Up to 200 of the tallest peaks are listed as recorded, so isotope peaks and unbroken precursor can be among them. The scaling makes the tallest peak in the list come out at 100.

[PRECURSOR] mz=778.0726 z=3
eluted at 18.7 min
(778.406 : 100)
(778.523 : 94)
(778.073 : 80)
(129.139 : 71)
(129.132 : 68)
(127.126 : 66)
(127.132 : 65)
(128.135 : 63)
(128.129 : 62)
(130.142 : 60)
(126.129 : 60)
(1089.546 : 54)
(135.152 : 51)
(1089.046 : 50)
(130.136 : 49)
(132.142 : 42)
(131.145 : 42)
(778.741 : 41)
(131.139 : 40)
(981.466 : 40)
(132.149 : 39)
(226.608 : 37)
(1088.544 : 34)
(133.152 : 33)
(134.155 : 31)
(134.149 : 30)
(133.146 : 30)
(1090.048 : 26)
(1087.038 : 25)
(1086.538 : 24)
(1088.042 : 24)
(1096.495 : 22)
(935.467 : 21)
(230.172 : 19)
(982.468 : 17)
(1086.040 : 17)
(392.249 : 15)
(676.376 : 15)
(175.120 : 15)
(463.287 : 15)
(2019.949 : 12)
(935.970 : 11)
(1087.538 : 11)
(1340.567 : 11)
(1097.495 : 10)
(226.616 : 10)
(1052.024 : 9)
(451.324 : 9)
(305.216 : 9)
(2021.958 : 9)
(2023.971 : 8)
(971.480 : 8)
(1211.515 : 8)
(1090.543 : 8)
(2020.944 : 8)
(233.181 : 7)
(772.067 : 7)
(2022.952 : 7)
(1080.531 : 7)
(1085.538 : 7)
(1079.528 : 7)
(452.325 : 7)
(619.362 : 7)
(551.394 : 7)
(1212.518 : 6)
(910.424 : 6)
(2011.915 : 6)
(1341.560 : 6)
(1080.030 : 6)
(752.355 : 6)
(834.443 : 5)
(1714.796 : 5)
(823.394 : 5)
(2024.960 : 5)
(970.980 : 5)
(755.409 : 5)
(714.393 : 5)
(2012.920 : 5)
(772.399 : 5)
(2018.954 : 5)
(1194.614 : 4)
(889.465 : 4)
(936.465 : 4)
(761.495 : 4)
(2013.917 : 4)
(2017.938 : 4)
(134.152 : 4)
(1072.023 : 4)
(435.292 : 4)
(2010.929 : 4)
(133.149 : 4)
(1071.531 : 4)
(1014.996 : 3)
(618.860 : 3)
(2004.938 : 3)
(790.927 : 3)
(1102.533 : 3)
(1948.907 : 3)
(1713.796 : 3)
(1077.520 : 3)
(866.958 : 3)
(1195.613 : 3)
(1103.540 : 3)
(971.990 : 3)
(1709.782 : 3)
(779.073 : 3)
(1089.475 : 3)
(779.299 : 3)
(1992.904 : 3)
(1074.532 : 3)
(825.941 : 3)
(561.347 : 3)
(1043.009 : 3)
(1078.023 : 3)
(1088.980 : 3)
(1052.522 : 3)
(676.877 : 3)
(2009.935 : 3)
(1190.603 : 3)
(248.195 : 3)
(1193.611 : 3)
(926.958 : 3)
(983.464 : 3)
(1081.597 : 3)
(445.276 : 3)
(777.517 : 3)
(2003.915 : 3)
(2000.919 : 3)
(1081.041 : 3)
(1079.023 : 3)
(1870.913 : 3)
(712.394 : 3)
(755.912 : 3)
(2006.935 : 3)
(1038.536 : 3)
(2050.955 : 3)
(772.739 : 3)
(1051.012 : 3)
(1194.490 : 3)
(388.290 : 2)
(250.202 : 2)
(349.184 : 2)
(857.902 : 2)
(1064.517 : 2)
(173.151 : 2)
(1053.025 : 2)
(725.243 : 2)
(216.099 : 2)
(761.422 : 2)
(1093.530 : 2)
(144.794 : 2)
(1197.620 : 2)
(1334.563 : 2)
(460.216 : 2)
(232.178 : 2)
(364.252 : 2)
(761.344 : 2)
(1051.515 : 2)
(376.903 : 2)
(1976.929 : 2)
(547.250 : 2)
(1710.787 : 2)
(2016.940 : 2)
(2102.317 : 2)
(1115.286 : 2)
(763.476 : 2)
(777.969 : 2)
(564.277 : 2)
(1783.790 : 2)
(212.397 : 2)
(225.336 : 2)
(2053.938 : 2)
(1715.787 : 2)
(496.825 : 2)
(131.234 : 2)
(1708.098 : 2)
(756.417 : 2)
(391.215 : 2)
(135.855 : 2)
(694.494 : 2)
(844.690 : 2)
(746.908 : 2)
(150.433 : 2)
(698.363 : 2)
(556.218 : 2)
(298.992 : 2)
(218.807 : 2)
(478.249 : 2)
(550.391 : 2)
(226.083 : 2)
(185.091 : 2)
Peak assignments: [(175.12, "y(1) +R"), (349.18, "y(3) +SS"), (564.28, "y(5) +SQ"), (752.36, "y(7) +ST"), (823.39, "y(8) +A"), (910.42, "y(9) +S"), (981.47, "y(10) +A"), (1096.50, "y(11) +D"), (1211.52, "y(12) +D"), (1340.57, "y(13) +E"), (935.47, "y(15)²⁺ +PK(tmtpro)"), (970.98, "y(16)²⁺ +A"), (392.25, "b(1) +(tmtpro)-S"), (463.29, "b(2) +A"), (496.83, "b(4)²⁺ +PK(tmtpro)"), (561.35, "b(5)²⁺ +E"), (618.86, "b(6)²⁺ +D"), (676.38, "b(7)²⁺ +D"), (755.41, "b(9)²⁺ +AS"), (790.93, "b(10)²⁺ +A"), (834.44, "b(11)²⁺ +S"), (460.22, "y(4)-NH3"), (547.25, "y(5)-NH3"), (1194.49, "y(12)-NH3"), (926.96, "y(15)-NH3²⁺"), (445.28, "b(2)-H2O"), (825.94, "b(11)-NH3²⁺"), (364.25, "a(1)"), (435.29, "a(2)"), (772.07, "parent-H2O³⁺"), (778.07, "parent³⁺"), (889.47, "internal-PK(tmtpro)EDD"), (305.22, "cleaved tag"), (126.13, "reporter ion"), (127.13, "reporter ion"), (127.13, "reporter ion"), (128.13, "reporter ion"), (128.14, "reporter ion"), (129.13, "reporter ion"), (129.14, "reporter ion"), (130.14, "reporter ion"), (130.14, "reporter ion"), (131.14, "reporter ion"), (131.15, "reporter ion"), (132.14, "reporter ion"), (132.15, "reporter ion"), (133.15, "reporter ion"), (133.15, "reporter ion"), (133.15, "reporter ion"), (134.15, "reporter ion"), (134.15, "reporter ion"), (134.16, "reporter ion"), (135.15, "reporter ion"), (676.88, "b(7)²⁺ isotope"), (755.91, "b(9)²⁺ isotope"), (756.42, "b(9)²⁺ 2nd isotope"), (772.40, "parent-H2O³⁺ isotope"), (772.74, "parent-H2O³⁺ 2nd isotope"), (778.41, "parent³⁺ isotope"), (778.74, "parent³⁺ 2nd isotope"), (779.07, "parent³⁺ 3rd isotope"), (935.97, "y(15)²⁺ isotope"), (936.47, "y(15)²⁺ 2nd isotope"), (971.48, "y(16)²⁺ isotope"), (971.99, "y(16)²⁺ 2nd isotope"), (982.47, "y(10) isotope"), (983.46, "y(10) 2nd isotope"), (1097.50, "y(11) isotope"), (1212.52, "y(12) isotope"), (1341.56, "y(13) isotope")]
Peptide: (tmtpro)-SAPK(tmtpro)EDDASASTSQSSR
Probability correct: 99%
Alternatives: none found
Modified residues: a TMTpro tag on the N-terminus and a TMTpro tag on K4; Calculated monoisotopic mass: 2331.1799 Da; Share of listed intensity explained: 65%; Cleavages seen: 13 of 16; Protein match: Eukaryotic translation initiation factor 4B (Eif4b, Q8BGD9); Taxon: Mus musculus; Neutral mass: 2331.196 Da

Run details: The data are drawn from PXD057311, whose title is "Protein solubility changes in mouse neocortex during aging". This one is from Mus musculus. For digestion, trypsin was used. Fragmentation was carried out by HCD, with Orbitrap Exploris 480 as the instrument.